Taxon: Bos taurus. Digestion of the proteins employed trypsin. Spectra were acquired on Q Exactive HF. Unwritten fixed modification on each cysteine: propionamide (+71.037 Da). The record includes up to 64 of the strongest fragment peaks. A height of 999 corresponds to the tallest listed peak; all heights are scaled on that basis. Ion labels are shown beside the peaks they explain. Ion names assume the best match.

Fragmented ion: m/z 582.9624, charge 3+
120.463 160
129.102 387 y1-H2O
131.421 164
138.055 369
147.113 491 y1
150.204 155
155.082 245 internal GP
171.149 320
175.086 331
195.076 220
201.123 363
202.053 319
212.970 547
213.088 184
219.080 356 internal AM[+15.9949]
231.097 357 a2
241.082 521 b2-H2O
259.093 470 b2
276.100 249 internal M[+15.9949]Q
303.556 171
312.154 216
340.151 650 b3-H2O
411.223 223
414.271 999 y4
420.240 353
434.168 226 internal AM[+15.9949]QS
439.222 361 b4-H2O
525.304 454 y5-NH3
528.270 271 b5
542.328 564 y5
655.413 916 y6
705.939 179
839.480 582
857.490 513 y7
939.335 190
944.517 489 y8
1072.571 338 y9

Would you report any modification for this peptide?
Yes: oxidation on M6 and oxidation on W9.

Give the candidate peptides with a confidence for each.
EEVVAM[+15.9949]QSW[+15.9949]LQGPLK [probable]

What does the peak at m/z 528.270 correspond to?
m/z 528.270 is b5: the first 5 residues (EEVVA), charge 1+.

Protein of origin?
Glutathione S-transferase P (GSTP1, P28801), residues 31 to 45; number of other genes with the same peptide: 1.

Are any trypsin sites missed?
No site was missed.

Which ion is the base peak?
Peak at m/z 414.271, assigned y4: the last 4 residues (GPLK), charge 1+.